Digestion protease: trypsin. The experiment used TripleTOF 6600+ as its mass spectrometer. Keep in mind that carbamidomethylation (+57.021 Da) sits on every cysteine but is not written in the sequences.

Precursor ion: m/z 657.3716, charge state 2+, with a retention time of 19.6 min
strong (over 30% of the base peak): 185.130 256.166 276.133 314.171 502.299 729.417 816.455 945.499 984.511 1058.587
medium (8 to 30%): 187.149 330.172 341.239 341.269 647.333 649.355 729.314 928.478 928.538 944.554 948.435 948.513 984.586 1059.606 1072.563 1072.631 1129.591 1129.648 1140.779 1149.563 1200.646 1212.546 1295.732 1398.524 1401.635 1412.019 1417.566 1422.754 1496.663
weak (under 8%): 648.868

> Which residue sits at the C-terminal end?
Arginine, symbol R.

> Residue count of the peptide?
The peptide is 13 residues long.

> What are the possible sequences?
IAALESAGVVVER - confident, 99%

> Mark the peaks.
502.30: y4, 729.42: y7, 816.46: y8, 945.50: y9, 1058.59: y10, 1200.65: y12, 185.13: b2, 256.17: b3, 928.48: y9-NH3, 648.87: parent-NH3++, 314.17: internal-ALE

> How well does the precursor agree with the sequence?
The theoretical value, m/z 657.3748, yields a relative error of -4.9 ppm.

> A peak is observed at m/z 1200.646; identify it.
The peak at m/z 1200.646 is y12: the last 12 residues (AALESAGVVVER), charge 1+.

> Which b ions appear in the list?
b2 and b3.

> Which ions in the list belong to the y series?
y4, y7, y8, y9, y10 and y12.